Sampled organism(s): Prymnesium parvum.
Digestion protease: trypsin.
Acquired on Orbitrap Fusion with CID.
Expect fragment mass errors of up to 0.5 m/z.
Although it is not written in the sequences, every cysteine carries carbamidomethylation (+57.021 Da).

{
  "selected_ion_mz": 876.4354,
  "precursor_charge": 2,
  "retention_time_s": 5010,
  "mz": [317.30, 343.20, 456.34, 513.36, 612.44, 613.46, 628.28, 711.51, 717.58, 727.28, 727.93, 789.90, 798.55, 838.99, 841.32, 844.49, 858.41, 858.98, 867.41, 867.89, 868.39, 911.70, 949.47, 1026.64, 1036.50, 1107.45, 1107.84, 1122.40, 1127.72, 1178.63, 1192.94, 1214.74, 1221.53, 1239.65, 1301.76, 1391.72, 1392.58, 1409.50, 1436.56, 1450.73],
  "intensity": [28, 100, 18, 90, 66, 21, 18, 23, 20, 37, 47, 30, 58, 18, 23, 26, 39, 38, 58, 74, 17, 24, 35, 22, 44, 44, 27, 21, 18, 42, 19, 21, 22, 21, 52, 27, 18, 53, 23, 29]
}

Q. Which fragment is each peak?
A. y(3) (343.20), y(4) (456.34), y(5) (513.36), y(6) (612.44), y(7) (711.51), y(8) (798.55), y(9) (911.70), y(10) (1026.64), y(11) (1127.72), y(12) (1214.74), y(13) (1301.76), b(8) (841.32), b(12) (1239.65), b(11)-H2O (1122.40), b(12)-H2O (1221.53), b(14)-H2O (1391.72), prec-H2O(2+) (867.89), y(6) 13C (613.46), b(14)-H2O 13C (1392.58)

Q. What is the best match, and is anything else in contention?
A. M[Oxidation]SSESSTDLSVVGLPVK
Match probability: 99%

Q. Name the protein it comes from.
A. Diaminopimelate decarboxylase (AB1Y20_009082, A0AB34K3T7), residues 272 to 288.